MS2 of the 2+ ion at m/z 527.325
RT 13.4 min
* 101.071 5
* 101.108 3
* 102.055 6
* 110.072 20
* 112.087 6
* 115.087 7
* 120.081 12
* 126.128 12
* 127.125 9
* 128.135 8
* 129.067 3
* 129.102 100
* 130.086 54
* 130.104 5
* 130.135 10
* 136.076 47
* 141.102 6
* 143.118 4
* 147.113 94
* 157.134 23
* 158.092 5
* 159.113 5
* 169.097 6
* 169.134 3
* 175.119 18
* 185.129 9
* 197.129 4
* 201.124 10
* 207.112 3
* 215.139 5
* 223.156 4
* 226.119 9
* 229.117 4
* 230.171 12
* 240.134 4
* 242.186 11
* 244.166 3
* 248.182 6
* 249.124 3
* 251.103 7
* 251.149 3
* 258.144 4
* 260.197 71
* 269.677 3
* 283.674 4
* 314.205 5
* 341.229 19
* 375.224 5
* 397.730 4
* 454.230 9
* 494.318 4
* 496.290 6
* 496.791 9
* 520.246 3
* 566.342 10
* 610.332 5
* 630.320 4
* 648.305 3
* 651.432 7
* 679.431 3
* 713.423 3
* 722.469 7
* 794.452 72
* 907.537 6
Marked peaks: 147.113 y1; 260.197 y2; 375.224 y3; 713.423 y6; 185.129 b2; 341.229 b3; 566.342 b5; 283.674 b5++; 679.431 b6; 794.452 b7; 397.730 b7++; 907.537 b8; 129.102 y1-H2O; 130.086 y1-NH3; 242.186 y2-H2O; 157.134 a2; 651.432 a6; 201.124 int(ID-CO); 226.119 int(PQ); 229.117 int(ID); 454.230 int(PQID); 101.071 imm(Q); 101.108 imm(K); 112.087 imm(R-NH3)
Candidate: AIRPQIDLK
Match confidence: 0.99
Alternatives: n/a
Elemental formula: C47H84N14O13; Monoisotopic mass: 1052.6342 Da; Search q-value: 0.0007; Protein's organism: Homo sapiens; Precursor neutral mass: 1052.635 Da; Order not shown by the fragments: A1-I2, P4-Q5

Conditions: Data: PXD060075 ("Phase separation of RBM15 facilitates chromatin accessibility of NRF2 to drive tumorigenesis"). The sample was taken from Homo sapiens. The sample: extract: immunoprecipitate, in-gel digest. Cleaved with trypsin. The fragmentation method was HCD, and the measurements were made on Q Exactive.